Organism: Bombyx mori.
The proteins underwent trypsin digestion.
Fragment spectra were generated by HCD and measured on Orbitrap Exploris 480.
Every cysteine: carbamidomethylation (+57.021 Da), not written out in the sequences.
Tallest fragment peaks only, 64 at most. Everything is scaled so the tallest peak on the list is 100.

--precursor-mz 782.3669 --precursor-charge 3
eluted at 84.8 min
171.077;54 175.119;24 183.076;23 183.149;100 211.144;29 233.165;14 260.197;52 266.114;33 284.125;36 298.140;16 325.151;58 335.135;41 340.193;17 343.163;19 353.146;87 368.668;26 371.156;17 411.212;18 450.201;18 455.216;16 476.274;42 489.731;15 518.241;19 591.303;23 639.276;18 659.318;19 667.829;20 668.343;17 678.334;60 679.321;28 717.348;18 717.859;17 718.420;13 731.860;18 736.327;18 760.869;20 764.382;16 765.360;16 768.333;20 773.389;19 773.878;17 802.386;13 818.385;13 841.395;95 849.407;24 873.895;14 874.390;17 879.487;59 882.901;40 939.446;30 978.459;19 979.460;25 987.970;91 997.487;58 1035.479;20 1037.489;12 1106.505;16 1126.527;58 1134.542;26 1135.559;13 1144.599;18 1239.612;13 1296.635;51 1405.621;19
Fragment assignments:
260.197 → y2
476.274 → y4
591.303 → y5
678.334 → y6
841.395 → y7
997.487 → y9
1126.527 → y10
1239.612 → y11
1296.635 → y12
717.348 → y13^2+
760.869 → y14^2+
818.385 → y15^2+
882.901 → y16^2+
939.446 → y17^2+
987.970 → y18^2+
183.076 → b2
284.125 → b3
371.156 → b4
1405.621 → b14
873.895 → y16-H2O^2+
874.390 → y16-NH3^2+
266.114 → b3-H2O
353.146 → b4-H2O
450.201 → b5-H2O
343.163 → a4
183.149 → internal PI-CO
211.144 → internal PI
455.216 → internal PIED
Hits: {"(-17.03)-QATSPIEDSHGIEGVYSDSEIK": "99%"}
Formula: C100H153N25O40 | Calculated monoisotopic mass: 2344.0707 Da | Error: +3.5 ppm | Cleavages seen: 18 of 21 | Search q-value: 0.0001 | Neutral mass: 2344.079 Da